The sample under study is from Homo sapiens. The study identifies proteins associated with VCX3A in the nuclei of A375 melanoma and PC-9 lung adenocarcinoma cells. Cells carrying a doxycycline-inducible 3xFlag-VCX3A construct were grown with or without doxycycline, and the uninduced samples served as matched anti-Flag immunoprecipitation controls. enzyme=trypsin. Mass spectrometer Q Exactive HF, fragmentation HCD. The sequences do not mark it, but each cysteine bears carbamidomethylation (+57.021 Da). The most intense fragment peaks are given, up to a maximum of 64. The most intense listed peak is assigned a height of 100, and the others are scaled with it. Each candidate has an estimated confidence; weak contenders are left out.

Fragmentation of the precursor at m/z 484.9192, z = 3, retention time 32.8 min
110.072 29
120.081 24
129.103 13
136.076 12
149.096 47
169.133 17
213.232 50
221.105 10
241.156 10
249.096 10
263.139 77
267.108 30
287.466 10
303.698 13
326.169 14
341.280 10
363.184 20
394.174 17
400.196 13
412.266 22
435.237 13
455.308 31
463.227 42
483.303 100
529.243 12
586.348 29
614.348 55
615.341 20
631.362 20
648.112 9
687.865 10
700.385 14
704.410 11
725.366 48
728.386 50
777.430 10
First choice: VRGVAMNPVEHPF, very strong
Elemental formula: C65H101N19O17S
Precursor error: +1.0 ppm
Intensity explained: 63%
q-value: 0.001
Organism: Homo sapiens
Specificity: one end was not made by the enzyme
Order not shown by the fragments: V1-V4, P8-V9, P12-F13
Fragment assignments:
110.072	immonium H
249.096	internal EH-H2O
263.139	y2
267.108	internal EH
326.169	internal PVE
363.184	y6++
400.196	y3
412.266	b4
455.308	a5
463.227	internal PVEH
483.303	b5
529.243	y4
586.348	a6
614.348	b6
725.366	y6
728.386	b7